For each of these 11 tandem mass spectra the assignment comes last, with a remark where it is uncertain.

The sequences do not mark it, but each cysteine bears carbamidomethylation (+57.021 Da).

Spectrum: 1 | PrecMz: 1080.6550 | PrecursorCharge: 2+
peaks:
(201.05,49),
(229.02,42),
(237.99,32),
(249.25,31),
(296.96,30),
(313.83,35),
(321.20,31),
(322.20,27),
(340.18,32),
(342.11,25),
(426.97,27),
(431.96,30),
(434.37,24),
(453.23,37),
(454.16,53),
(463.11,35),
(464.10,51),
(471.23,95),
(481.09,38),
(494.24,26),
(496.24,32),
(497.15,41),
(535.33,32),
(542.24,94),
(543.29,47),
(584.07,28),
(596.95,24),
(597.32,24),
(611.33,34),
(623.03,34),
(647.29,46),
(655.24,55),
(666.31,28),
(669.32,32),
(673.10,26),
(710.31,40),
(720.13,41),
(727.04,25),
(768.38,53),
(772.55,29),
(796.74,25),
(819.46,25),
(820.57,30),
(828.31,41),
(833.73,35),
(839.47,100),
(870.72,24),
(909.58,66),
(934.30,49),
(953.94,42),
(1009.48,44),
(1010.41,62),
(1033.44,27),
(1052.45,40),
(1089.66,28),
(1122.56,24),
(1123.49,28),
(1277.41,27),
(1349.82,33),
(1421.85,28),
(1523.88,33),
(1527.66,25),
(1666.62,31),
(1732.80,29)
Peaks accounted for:
471.23,y5
542.24,y6
655.24,y7
768.38,y8
839.47,y9
1009.48,y11
1122.56,y12
1349.82,y14
229.02,b2
342.11,b3
453.23,y5-H2O
201.05,a2
611.33,a6
1123.49,a11
Rank 1: VEISPITANLLGLALIAGPIGK
Assignment confidence: 0.90
Mods: none
Monoisotopic mass: 2159.2929 Da
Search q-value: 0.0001

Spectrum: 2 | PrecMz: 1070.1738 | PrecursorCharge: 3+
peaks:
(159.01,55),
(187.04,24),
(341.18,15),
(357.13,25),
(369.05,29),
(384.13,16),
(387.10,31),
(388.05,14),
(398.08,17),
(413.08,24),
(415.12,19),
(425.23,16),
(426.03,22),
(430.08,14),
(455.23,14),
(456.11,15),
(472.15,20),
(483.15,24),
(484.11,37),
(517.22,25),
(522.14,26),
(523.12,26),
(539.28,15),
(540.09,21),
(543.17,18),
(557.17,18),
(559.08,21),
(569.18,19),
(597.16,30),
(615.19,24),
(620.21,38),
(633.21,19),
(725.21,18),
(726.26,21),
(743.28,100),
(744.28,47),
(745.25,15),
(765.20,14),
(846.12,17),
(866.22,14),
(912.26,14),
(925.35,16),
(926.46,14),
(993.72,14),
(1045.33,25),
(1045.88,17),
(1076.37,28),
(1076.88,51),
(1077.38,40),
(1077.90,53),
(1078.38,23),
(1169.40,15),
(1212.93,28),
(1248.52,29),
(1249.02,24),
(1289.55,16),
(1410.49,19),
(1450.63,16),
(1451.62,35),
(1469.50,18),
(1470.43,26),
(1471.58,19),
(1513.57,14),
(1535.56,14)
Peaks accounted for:
517.22,y5
1289.55,y13
1076.88,y21^2
387.10,b3
615.19,b5
369.05,b3-H2O
597.16,b5-H2O
925.35,b8-H2O
472.15,a4 or b8^2
725.21,b6-H2O or y7-H2O
726.26,b6-NH3 or y7-NH3
743.28,y7 or b6
159.01,immonium W
Rank 1: EAWLDQVTIPATNVHPM[Oxidation]ETGSGDPEADALK
Assignment confidence: 0.60
Other possibilities: other (prob. 0.40)

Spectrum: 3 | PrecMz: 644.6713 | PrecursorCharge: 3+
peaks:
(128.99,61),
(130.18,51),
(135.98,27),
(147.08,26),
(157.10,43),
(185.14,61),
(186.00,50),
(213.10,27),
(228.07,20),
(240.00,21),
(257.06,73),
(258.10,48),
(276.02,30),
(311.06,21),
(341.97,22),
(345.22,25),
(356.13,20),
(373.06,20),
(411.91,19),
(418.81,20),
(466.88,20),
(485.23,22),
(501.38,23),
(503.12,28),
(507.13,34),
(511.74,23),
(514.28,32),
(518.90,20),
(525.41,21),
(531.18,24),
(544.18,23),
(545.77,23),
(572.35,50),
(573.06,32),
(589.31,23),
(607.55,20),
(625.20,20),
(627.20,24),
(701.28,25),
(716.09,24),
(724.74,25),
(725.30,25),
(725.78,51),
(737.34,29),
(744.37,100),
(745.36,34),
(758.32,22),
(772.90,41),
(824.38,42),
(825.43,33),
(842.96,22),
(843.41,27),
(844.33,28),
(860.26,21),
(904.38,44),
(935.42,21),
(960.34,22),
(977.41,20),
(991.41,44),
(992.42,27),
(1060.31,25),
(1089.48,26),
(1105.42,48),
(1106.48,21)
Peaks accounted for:
147.08,y1
276.02,y2
503.12,y4
737.34,y6
824.38,y7
1089.48,y9
627.20,y10^2
724.74,y12^2
257.06,b3
356.13,b4
843.41,b8
128.99,y1-H2O
485.23,y4-H2O
935.42,y8-NH3
240.00,b3-NH3
589.31,b11-H2O^2
545.77,b10-H2O^2 or y9^2
135.98,immonium Y
Rank 1: ANAVKPVYHQSSFNIEK
Assignment confidence: 0.99
Mods: none
Monoisotopic mass: 1930.9901 Da
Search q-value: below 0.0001

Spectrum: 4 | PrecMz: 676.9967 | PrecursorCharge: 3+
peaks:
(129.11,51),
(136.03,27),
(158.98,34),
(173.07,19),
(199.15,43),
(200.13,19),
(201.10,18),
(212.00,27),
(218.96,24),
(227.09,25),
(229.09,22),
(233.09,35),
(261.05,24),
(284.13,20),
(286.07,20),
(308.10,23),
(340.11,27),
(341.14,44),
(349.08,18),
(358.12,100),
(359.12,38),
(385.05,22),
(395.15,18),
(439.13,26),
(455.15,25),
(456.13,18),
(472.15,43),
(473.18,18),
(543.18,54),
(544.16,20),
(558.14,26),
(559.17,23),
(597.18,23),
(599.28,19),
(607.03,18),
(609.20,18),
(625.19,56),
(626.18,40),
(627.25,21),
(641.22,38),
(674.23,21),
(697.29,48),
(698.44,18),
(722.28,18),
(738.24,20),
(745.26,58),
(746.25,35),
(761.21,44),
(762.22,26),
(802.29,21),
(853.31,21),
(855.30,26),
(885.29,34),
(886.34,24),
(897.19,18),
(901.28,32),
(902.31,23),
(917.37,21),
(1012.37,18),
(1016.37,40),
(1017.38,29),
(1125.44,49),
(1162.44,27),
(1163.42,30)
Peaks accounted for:
261.05,y2
358.12,y3
472.15,y4
543.18,y5
761.21,y7
917.37,y9
308.10,b3
439.13,b4
625.19,b5
722.28,b6
885.29,b7
129.11,y1-H2O
340.11,y3-H2O
455.15,y4-NH3
597.18,a5
136.03,immonium Y
158.98,immonium W
473.18,y4 M+1
544.16,y5 M+1
762.22,y7 M+1
886.34,b7 M+1
Rank 1: LGHMWPYINGVAM[Oxidation]ANPNK
Assignment confidence: 0.75
Other possibilities: LGHM[Oxidation]WPYINGVAMANPNK (prob. 0.25)
The peaks do not settle the modification site.

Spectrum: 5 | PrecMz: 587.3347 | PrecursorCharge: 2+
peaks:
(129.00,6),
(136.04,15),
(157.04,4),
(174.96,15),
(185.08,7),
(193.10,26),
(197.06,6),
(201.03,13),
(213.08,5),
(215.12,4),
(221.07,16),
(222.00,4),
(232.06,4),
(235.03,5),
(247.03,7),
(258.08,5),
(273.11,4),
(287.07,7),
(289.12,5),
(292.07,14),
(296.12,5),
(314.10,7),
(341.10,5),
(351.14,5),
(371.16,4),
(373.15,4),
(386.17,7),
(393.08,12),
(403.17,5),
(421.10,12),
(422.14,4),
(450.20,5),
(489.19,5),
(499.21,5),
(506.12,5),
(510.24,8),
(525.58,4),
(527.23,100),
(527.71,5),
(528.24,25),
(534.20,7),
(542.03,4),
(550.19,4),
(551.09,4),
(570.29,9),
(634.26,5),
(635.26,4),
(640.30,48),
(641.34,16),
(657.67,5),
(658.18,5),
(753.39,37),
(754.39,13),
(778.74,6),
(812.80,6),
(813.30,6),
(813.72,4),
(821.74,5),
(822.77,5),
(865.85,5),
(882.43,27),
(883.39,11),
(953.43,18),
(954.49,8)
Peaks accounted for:
174.96,y1
232.06,y2
527.23,y5
640.30,y6
753.39,y7
882.43,y8
953.43,y9
221.07,b2
292.07,b3
421.10,b4
534.20,b5
157.04,y1-H2O
215.12,y2-NH3
314.10,y3-NH3
510.24,y5-NH3
403.17,b4-H2O
193.10,a2
393.08,a4
136.04,immonium Y
422.14,b4 M+1
641.34,y6 M+1
754.39,y7 M+1
883.39,y8 M+1
954.49,y9 M+1
Rank 1: GYAEIIPVVGR
Assignment confidence: 0.99
Mods: none
Monoisotopic mass: 1172.6554 Da
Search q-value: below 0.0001

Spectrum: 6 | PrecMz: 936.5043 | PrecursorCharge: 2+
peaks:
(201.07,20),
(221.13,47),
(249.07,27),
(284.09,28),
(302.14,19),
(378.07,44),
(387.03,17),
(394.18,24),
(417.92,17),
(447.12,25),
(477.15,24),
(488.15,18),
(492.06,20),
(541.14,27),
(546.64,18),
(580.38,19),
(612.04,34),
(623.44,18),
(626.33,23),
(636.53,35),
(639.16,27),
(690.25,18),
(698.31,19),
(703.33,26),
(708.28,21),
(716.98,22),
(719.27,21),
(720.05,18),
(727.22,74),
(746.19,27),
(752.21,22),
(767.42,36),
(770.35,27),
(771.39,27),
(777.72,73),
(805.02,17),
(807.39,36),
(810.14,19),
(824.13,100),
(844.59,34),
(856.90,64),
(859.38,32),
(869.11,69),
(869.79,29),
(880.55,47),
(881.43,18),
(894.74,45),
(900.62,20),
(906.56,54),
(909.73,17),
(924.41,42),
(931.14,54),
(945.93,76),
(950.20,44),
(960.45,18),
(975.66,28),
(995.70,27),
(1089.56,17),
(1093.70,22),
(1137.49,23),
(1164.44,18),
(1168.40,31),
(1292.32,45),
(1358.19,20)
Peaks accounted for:
284.09,y2
447.12,y3
770.35,y6
698.31,y12^2
249.07,b2
378.07,b3
477.15,b4
880.55,y7-H2O
221.13,a2
690.25,a7
881.43,y7-H2O M+1
Rank 1: TFEVAGIQQQPILYHK
Assignment confidence: 0.90
Mods: none
Monoisotopic mass: 1870.9941 Da
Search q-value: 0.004

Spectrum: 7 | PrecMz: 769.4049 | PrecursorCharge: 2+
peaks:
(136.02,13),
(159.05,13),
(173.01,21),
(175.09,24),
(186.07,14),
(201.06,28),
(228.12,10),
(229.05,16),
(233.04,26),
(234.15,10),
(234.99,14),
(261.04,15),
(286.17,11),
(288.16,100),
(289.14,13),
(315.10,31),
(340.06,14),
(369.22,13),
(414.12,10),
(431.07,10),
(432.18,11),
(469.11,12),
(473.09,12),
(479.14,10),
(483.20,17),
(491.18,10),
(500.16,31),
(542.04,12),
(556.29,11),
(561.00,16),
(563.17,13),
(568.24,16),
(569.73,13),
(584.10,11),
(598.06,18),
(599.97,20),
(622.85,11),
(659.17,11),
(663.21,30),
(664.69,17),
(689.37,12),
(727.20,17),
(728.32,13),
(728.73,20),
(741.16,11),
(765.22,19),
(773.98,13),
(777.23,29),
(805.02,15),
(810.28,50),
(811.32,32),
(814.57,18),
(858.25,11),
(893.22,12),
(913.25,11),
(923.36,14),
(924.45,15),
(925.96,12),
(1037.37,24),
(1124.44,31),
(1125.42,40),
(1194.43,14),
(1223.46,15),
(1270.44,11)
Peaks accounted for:
175.09,y1
288.16,y2
500.16,y4
663.21,y5
810.28,y6
923.36,y7
1037.37,y8
1124.44,y9
1223.46,y10
201.06,b2
315.10,b3
414.12,b4
858.25,b8-NH3
173.01,a2
473.09,a5
483.20,b5-H2O or y4-NH3
136.02,immonium Y
811.32,y6 M+1
Rank 1: SLNVSNLFYPDIR
Assignment confidence: 0.99
Mods: none
Monoisotopic mass: 1536.7936 Da
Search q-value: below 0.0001

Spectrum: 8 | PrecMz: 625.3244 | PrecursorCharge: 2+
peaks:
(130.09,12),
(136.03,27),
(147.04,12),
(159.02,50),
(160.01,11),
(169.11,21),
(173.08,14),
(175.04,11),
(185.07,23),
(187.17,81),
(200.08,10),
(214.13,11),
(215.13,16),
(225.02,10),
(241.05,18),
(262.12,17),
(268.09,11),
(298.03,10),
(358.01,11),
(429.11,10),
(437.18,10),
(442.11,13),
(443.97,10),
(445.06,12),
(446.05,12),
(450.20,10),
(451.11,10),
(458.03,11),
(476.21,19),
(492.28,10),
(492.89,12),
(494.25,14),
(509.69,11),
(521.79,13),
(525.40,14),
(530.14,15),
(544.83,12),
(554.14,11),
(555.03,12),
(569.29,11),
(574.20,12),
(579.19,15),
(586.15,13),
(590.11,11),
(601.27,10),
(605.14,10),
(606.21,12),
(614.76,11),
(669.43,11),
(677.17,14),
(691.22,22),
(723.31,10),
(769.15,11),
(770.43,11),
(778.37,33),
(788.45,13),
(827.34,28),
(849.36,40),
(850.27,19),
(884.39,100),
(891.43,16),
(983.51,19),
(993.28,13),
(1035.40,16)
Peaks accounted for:
147.04,y1
262.12,y2
476.21,y4
691.22,y6
778.37,y7
849.36,y8
1035.40,y9
215.13,b2
187.17,a2
159.02,immonium W
850.27,y8 M+1
Rank 1: TLWASTNTIDK
Assignment confidence: 0.99
Mods: none
Monoisotopic mass: 1248.6350 Da
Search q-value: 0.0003

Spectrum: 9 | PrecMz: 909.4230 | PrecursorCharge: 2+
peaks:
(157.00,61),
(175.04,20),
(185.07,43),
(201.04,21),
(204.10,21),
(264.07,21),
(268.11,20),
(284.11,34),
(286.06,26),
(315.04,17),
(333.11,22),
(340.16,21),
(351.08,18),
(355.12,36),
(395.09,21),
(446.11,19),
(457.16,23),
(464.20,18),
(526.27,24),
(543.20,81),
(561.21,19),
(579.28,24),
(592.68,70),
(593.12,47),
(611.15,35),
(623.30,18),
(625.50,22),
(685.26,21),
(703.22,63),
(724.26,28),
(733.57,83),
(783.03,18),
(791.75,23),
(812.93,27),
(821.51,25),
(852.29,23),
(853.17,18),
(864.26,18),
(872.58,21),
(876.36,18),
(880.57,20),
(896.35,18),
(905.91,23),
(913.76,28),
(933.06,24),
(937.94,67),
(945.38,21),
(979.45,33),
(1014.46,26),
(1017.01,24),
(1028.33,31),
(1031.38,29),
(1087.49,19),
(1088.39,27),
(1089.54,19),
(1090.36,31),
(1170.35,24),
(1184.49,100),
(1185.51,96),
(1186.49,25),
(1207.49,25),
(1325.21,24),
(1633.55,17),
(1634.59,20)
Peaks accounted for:
204.10,y2
446.11,y4
543.20,y5
703.22,y6
979.45,y8
1207.49,y10
1633.55,y14
185.07,b2
611.15,b6
315.04,y3-NH3
526.27,y5-NH3
685.26,y6-H2O
264.07,b3-H2O
351.08,b4-H2O
464.20,b5-H2O
593.12,b6-H2O
157.00,a2
1087.49,a10
1634.59,y14 M+1
Rank 1: SPPSLEVEFECPNQGK
Assignment confidence: 0.90
Mods: only the fixed ones
Monoisotopic mass: 1816.8302 Da
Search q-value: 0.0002

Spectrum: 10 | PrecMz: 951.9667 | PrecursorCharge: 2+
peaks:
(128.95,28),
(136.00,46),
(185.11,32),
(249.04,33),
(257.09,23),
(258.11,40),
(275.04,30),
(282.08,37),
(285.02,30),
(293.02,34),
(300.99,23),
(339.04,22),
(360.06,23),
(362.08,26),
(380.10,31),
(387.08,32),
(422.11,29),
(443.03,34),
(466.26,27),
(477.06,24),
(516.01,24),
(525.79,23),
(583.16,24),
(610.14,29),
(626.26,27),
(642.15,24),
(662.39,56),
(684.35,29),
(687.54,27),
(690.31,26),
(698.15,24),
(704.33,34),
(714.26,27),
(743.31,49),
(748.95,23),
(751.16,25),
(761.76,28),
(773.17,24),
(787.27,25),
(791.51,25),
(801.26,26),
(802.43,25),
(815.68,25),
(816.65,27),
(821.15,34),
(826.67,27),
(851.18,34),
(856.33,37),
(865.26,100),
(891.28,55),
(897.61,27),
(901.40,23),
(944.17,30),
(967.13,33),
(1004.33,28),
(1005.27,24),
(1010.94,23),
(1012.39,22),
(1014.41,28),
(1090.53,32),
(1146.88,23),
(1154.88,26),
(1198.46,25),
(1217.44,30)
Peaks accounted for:
275.04,y2
422.11,y3
801.26,y6
185.11,b2
477.06,b4
743.31,b6
1217.44,b10
128.95,y1-H2O
257.09,y2-H2O
136.00,immonium Y
Rank 1: IAEYEHFLVDYTFQK
Assignment confidence: 0.98
Mods: none
Monoisotopic mass: 1901.9200 Da
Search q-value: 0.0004

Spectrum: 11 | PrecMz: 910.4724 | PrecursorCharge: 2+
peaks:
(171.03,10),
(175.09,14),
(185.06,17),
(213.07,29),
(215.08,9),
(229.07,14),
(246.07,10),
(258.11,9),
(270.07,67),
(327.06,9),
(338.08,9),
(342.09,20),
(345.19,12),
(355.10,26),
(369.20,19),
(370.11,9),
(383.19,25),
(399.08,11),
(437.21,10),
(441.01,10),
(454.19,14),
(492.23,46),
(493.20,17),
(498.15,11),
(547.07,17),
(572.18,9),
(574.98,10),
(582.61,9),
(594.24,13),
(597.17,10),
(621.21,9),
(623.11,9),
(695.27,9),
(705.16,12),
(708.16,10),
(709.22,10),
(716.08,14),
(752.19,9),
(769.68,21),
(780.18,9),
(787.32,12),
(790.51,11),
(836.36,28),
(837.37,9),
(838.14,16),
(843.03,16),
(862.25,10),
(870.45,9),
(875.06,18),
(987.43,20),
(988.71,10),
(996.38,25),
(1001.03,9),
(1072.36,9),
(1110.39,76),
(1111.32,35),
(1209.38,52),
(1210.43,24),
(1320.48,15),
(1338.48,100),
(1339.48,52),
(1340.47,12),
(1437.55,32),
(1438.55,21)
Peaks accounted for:
175.09,y1
246.07,y2
345.19,y3
492.23,y4
708.16,y6
836.36,y7
996.38,y8
1110.39,y9
1209.38,y10
1338.48,y11
1437.55,y12
171.03,b2
270.07,b3
383.19,b4
229.07,y2-NH3
327.06,y3-H2O
1320.48,y11-H2O
355.10,a4
454.19,a5
493.20,y4 M+1
837.37,y7 M+1
1111.32,y9 M+1
1210.43,y10 M+1
1339.48,y11 M+1
1438.55,y12 M+1
Rank 1: IGVLVEVNCQTDFVAR
Assignment confidence: 0.99
Mods: only the fixed ones
Monoisotopic mass: 1818.9298 Da
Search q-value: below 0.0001

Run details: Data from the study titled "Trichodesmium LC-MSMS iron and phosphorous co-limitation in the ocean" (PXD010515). The sample comes from Trichodesmium erythraeum IMS101. Enzyme used for proteolysis: trypsin. Measured on Orbitrap Fusion. Fragment tolerance: 0.5 m/z.